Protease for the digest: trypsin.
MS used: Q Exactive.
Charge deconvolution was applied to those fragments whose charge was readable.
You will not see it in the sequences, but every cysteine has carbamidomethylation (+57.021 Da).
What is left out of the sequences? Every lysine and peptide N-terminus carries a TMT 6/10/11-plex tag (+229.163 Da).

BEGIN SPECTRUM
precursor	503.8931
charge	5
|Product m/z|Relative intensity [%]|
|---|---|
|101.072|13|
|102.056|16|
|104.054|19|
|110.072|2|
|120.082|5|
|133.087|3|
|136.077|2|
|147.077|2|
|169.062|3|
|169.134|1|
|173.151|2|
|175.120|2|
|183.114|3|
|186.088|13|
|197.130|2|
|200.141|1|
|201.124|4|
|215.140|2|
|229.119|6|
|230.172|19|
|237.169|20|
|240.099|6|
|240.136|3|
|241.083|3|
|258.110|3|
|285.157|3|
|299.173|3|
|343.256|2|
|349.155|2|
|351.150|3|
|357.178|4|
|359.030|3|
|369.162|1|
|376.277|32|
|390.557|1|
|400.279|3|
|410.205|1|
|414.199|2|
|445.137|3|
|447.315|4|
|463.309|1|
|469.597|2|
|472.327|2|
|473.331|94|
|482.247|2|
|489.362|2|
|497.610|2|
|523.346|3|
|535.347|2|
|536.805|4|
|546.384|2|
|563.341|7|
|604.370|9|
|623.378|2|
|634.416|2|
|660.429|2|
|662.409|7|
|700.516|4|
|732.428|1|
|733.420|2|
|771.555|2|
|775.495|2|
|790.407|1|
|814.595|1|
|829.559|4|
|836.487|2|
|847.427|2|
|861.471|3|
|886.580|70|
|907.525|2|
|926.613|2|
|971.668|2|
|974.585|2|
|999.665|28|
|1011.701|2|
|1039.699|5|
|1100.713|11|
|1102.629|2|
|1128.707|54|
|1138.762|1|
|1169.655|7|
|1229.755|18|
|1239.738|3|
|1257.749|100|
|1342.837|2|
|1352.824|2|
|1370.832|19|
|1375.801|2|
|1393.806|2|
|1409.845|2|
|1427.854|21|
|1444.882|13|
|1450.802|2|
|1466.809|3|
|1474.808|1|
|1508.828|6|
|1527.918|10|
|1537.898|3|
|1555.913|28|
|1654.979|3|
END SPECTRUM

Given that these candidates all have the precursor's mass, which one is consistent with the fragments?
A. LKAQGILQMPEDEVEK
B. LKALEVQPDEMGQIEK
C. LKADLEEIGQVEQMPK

LKADLEEIGQVEQMPK (C). The number of matched b and y ions is 5 for A, 4 for B and 17 for C.

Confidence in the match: 99%
Peak labels: 376.277 y1; 473.331 y2; 237.169 y2(2+); 604.370 y3; 732.428 y4; 861.471 y5; 343.256 b1; 700.516 b2; 771.555 b3; 886.580 b4; 999.665 b5; 1128.707 b6; 1257.749 b7; 1370.832 b8; 1427.854 b9; 1555.913 b10; 1654.979 b11; 1239.738 b7-H2O; 1352.824 b8-H2O; 1409.845 b9-H2O; 1537.898 b10-H2O; 971.668 a5; 1100.713 a6; 1229.755 a7; 1342.837 a8; 1527.918 a10; 186.088 int. GQ; 201.124 int. DL-CO; 229.119 int. DL; 240.099 int. EQ-H2O; 258.110 int. EQ; 285.157 int. GQV; 299.173 int. IGQ; 357.178 int. QVE; 414.199 int. GQVE; 101.072 imm Q; 102.056 imm E; 104.054 imm M; 230.172 tag ion